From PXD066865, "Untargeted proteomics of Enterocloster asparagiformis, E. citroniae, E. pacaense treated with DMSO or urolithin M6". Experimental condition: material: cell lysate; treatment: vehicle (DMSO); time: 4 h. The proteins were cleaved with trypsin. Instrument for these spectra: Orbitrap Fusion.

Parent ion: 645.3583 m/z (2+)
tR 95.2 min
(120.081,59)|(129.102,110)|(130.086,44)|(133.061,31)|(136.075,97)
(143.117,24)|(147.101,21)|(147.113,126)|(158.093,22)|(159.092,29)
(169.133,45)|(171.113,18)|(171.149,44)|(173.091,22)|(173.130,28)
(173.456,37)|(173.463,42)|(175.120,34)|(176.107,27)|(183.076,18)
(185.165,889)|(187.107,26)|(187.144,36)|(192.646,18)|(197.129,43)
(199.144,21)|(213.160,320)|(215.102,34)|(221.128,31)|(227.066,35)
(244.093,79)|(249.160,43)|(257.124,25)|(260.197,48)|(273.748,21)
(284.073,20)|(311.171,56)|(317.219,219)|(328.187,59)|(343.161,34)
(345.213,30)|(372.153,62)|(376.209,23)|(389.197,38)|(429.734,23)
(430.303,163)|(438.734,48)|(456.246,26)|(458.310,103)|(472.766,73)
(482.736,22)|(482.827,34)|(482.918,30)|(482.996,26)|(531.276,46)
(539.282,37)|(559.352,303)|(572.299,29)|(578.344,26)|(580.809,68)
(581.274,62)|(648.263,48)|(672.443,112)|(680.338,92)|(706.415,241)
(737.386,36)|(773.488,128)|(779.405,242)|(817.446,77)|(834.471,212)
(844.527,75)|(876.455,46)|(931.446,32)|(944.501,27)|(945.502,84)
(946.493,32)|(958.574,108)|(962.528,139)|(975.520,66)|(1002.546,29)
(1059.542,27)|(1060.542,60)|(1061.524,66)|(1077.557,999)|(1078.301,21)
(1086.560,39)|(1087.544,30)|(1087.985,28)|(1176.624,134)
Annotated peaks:
y1: 147.113
y2: 260.197
y3: 317.219
y4: 430.303
y6: 706.415
y7: 834.471
y8: 962.528
y9: 1077.557
y9^2: 539.282
y10: 1176.624
b2: 213.160
b3: 328.187
b4: 456.246
y1-H2O: 129.102
y1-NH3: 130.086
y7-NH3: 817.446
y8-NH3: 945.502
y8-H2O^2: 472.766
y9-H2O: 1059.542
a2: 185.165
IG-CO internal: 143.117
IG internal: 171.113
VD-CO internal: 187.107
VD internal: 215.102
DQ internal: 244.093
QQ internal: 257.124
VDQ internal: 343.161
DQQ internal: 372.153
Imm-F: 120.081
Sequence: IVDQQFEIGLK - 99%
Mods: none
Chemical formula: C59H96N14O18
Calculated mass: 1288.7027 Da
Mass error: -0.5 ppm
Explained intensity: 59%
Protein: Fructose-bisphosphate aldolase class 1 (fda, A0AA41K4F5)
Species: Enterocloster citroniae
Further peaks fit a co-eluting peptide: VVTGHGEVPVNATLTGIIR (3+), giving y1 175.120, b2 199.144, y4 458.310, y5 559.352, y6 672.443, b7 680.338, y7 773.488, b8 779.405, y8 844.527, b9 876.455, y9 958.574, b10 975.520